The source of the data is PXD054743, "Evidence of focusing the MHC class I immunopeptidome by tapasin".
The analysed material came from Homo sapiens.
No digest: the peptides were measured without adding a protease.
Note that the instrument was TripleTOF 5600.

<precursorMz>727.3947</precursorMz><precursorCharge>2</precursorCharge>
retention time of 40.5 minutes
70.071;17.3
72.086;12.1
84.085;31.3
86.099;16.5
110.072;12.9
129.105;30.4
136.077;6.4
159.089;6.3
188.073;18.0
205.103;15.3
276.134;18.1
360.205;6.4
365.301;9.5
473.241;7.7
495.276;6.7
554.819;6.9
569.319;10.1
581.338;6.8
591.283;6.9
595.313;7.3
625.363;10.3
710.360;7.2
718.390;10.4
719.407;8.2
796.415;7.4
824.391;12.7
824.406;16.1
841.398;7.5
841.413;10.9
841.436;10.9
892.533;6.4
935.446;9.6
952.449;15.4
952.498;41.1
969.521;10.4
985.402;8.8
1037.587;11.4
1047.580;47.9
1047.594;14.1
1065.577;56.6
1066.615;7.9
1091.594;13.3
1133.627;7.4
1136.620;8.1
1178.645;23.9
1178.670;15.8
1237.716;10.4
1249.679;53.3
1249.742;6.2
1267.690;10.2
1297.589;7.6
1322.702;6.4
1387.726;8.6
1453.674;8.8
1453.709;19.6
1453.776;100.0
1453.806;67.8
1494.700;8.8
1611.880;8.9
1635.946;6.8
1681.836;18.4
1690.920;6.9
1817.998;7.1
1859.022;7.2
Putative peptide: SEHRLSNKLLAW
Estimated probability: 0.99
PTMs: none
Molecular formula: C65H104N20O18
Error: -6.1 ppm
Matched intensity: 33%
Bonds covered: 7 of 11
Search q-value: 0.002
Protein: Prostate tumor-overexpressed gene 1 protein (PTOV1, Q86YD1)
Position in protein: 84-95
Organism: Homo sapiens
Peak annotations:
86.099  L/I immonium
110.072  H immonium
159.089  W immonium
276.134  y2
625.363  b11²⁺
710.360  b6
718.390  precursor-H2O²⁺
824.406  b7
952.498  b8
1037.587  a9
1047.580  b9-H2O
1065.577  b9
1178.670  b10
1237.716  y10
1249.679  b11